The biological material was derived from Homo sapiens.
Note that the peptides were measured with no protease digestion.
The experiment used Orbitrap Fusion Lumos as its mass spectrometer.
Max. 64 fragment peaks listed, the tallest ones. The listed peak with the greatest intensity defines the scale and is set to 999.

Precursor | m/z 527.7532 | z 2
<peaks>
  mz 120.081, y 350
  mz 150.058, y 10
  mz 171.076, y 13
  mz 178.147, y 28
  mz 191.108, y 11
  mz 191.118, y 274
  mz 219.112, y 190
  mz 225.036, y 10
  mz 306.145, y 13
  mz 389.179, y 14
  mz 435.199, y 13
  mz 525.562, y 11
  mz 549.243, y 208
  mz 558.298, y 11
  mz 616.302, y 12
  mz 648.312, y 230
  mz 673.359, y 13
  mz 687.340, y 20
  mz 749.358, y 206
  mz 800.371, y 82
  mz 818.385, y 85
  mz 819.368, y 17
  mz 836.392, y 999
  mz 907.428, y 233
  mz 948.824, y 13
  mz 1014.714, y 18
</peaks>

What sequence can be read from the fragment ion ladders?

For precursor m/z 527.7532 and charge 2+: neutral mass 1053.492 Da.

For the y series, read from the C-terminus and start from water plus a proton (19.018):
y1 150.058: +131.040 = M
y3 435.199: +285.141 = a gap consistent with E + R, or V + W
y4 549.243: +114.044 = N
y5 648.312: +99.069 = V
y6 749.358: +101.046 = T
y7 836.392: +87.034 = S
y8 907.428: +71.036 = A
Beyond the last y ion, up to the whole peptide (MH+): 147.07 = F

Reading from the N-terminal end, the b series starts at a proton (1.007):
b2 219.112: +218.105 = a gap consistent with A + F
b3 306.145: +87.033 = S

The steps fix FASTVN<gap 285.141>M, where a mass stands for residues that they leave open.

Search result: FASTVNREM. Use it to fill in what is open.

RE accounts for the 285.141 gap (calc. 285.144).
Peptide mass: 1053.491 Da (calculated).

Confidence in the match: 0.99
Peak assignments:
y1	150.058
y3	435.199
y4	549.243
y5	648.312
y6	749.358
y7	836.392
y8	907.428
b2	219.112
b3	306.145
y7-18	818.385
y7-17	819.368
b4-18	389.179
a2	191.118
immonium F	120.081